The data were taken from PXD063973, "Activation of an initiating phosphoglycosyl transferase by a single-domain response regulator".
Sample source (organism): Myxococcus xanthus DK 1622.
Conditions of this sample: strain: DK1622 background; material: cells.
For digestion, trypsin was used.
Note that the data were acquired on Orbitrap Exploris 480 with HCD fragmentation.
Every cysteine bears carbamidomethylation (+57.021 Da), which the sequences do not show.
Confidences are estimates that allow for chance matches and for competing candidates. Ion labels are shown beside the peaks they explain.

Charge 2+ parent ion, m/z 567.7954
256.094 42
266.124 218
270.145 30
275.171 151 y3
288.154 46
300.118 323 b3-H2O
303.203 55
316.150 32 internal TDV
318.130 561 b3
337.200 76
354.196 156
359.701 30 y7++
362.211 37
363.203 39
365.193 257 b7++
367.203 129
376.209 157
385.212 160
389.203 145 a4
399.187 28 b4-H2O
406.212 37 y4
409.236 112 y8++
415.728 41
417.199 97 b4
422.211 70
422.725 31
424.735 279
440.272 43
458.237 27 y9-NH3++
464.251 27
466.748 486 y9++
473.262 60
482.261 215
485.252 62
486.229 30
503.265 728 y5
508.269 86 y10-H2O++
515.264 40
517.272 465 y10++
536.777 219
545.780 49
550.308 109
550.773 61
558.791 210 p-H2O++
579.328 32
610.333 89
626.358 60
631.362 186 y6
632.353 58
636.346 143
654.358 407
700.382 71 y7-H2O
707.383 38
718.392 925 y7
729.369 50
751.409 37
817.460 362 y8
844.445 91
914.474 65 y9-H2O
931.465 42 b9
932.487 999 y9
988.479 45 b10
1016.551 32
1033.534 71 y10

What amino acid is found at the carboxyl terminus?
K (lysine).

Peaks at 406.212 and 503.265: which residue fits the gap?
A gap of 97.053 fits proline (P), residue mass 97.053.

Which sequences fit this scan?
{"TTDVSKPMAGK": "99%"}

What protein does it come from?
Hypoxanthine phosphoribosyltransferase (hpt, Q1D299), residues 84 to 94.